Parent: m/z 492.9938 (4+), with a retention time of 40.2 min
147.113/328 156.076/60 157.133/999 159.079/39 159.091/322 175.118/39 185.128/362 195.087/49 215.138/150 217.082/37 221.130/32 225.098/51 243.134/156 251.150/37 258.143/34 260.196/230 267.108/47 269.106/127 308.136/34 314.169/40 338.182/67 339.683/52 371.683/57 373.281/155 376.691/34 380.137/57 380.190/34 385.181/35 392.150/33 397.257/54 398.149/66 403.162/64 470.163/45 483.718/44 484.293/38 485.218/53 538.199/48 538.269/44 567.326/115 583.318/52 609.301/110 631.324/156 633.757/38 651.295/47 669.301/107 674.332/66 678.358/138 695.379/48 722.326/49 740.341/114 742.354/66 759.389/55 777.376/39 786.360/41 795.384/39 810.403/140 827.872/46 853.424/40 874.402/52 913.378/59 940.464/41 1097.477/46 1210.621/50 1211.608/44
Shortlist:
- IAIEMHGTLEDQM(ox)SHLK - near certain, 99%
Modifications: oxidation on M13
Monoisotopic mass: 1967.9445 Da
Explained intensity: 62%
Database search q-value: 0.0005
Peak labels:
  157.13 a2
  185.13 b2
  147.11 y1
  260.20 y2
  631.32 y5
  243.13 internal-IE
  215.14 internal-TL
  269.11 internal-MH
  567.33 y5-CH4SO
  609.30 y10++
  338.18 internal-SHL
  742.35 y6-NH3
  398.15 internal-EMH
  380.14 internal-EMH-H2O
  371.68 y6-NH3++
  759.39 y6
  397.26 y3
  485.22 internal-M(ox)SHL
  874.40 y7
  225.10 internal-SH
  195.09 internal-HG
  695.38 y6-CH4SO
  827.87 y14-NH3++
  853.42 b8
  314.17 internal-AIE
  484.29 y4
  251.15 internal-HL
  380.19 y6++
  376.69 b7++

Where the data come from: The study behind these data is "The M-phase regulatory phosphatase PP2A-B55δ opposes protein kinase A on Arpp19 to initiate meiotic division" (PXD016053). Sample species: Xenopus laevis. Protease for the digest: trypsin. The mass spectrometer used for acquisition was Q Exactive Plus.